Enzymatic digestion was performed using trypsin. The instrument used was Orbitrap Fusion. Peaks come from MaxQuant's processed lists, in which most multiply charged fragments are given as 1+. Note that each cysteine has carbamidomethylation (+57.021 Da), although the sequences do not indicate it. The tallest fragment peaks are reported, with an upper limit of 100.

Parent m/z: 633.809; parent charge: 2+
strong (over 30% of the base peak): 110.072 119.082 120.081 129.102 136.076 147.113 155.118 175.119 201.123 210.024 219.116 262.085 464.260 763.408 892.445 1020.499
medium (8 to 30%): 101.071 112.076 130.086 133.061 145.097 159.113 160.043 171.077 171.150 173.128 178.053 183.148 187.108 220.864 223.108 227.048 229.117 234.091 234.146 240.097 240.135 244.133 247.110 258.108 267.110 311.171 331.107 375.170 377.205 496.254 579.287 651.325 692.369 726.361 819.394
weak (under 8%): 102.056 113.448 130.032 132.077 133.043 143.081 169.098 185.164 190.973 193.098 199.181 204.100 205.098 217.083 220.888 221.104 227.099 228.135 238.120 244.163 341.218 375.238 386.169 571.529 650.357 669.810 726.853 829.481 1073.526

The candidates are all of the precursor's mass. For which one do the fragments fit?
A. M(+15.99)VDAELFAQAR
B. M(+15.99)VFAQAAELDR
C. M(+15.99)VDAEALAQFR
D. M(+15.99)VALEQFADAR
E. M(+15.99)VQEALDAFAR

Answer: E

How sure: confident, 99%
Annotation: {"175.119": "y1+", "464.260": "y4+", "579.287": "y5+", "692.369": "y6+", "763.408": "y7+", "892.445": "y8+", "1020.499": "y9+", "247.110": "b2+", "375.170": "b3+", "311.171": "b3-CH4SO+", "219.116": "a2+", "101.071": "Imm-Q", "102.056": "Imm-E", "120.081": "Imm-F"}